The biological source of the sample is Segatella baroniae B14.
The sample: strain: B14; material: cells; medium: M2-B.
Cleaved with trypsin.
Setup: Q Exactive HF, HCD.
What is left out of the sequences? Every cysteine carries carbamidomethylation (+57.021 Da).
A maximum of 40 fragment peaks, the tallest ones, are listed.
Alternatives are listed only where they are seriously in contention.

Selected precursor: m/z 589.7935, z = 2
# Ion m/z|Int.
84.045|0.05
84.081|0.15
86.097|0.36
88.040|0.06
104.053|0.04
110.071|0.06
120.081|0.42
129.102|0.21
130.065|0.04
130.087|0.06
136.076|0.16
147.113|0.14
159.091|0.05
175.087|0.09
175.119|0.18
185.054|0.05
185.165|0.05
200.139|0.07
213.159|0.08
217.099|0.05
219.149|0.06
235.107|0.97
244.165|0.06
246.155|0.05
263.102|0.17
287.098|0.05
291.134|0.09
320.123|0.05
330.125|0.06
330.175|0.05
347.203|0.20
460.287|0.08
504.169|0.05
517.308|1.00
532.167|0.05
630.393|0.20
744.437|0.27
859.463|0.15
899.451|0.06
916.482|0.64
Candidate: DFGDNIGITAR [almost certain]
Mods: none
Chemical formula: C50H79N15O18
Theoretical neutral mass: 1177.5728 Da
Explained intensity: 75%
Bond coverage: 9 of 10
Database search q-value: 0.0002
From protein: Putative lipoprotein (PBR_1426, D8DVY9)
Observed mass: 1177.572 Da
Order taken from the database: D1-F2
Peak annotations: 86.097 [imm. L/I]; 88.040 [a1+]; 120.081 [imm. F]; 175.119 [y1+]; 235.107 [a2+]; 246.155 [y2+]; 263.102 [b2+]; 287.098 [int(GDN)]; 320.123 [b3+]; 330.175 [y3-NH3+]; 347.203 [y3+]; 460.287 [y4+]; 517.308 [y5+]; 532.167 [b5-NH3+]; 630.393 [y6+]; 744.437 [y7+]; 859.463 [y8+]; 899.451 [y9-NH3+]; 916.482 [y9+]